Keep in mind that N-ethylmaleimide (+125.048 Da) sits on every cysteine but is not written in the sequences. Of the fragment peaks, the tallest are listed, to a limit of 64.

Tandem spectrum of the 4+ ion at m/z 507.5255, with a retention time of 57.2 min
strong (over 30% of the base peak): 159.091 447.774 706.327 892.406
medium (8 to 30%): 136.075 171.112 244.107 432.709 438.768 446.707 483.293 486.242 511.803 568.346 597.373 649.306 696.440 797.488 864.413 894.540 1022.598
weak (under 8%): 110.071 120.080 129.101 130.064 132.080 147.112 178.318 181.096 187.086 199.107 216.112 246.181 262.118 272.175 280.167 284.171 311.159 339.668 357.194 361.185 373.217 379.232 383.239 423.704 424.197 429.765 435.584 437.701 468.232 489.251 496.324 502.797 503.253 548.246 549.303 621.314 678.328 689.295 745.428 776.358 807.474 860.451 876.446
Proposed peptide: QRGGSYGWIGAPTVTIVHK (prob. 99%)
Elemental formula: C92H143N27O25
Calculated monoisotopic mass: 2026.0748 Da
Precursor mass error: -1.0 ppm
Intensity explained: 81%
Bonds covered: 14 of 18
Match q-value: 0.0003
Protein: BY PROTMAP: gi|472586130|gb|EMS23658.1| homoisocitrate dehydrogenase [Rhodosporidium toruloides NP11] gi|647397786|emb|CDR41047.1| RHTO0S05e11166g1_1 [Rhodosporidium toruloides] (FGENESH: predicted gene_12.323, A0A0K3CNQ1)
Position in protein: 183-201
Organism: Rhodotorula toruloides
Measured neutral mass: 2026.073 Da
Stretches of unproven order: Q1-S5
Peak labels: 147.112 (y1), 284.171 (y2), 383.239 (y3), 496.324 (y4), 597.373 (y5), 696.440 (y6), 797.488 (y7), 894.540 (y8), 447.774 (y8 2+), 483.293 (y9 2+), 1022.598 (y10), 511.803 (y10 2+), 568.346 (y11 2+), 379.232 (y11 3+), 486.242 (b5), 649.306 (b6), 706.327 (b7), 892.406 (b8), 446.707 (b8 2+), 503.253 (b9 2+), 129.101 (y1-H2O), 438.768 (y8-H2O 2+), 502.797 (y10-H2O 2+), 468.232 (b5-H2O), 689.295 (b7-NH3), 437.701 (b8-H2O 2+), 621.314 (a6), 678.328 (a7), 864.413 (a8), 171.112 (internal IG), 181.096 (internal PT-H2O), 199.107 (internal PT), 216.112 (internal GW-CO), 244.107 (internal GW), 357.194 (internal GWI), 110.071 (H immonium), 136.075 (Y immonium), 159.091 (W immonium)
Probably mixed in: HDPPTIDPVMLASK, 3+, precursor 507.60. Ions: 548.246 (b5), 549.303 (y5), 745.428 (y7), 776.358 (b7), 860.451 (y8)

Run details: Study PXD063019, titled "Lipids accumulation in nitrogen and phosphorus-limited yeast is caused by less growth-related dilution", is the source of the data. Species in the dataset: Yarrowia lipolytica and Rhodotorula toruloides. Experimental condition: strain: IFO0880; material: cells; method: label-free data-dependent acquisition, Orbitrap Fusion Lumos. The peptides come from proteins digested with trypsin. The data were collected using HCD fragmentation.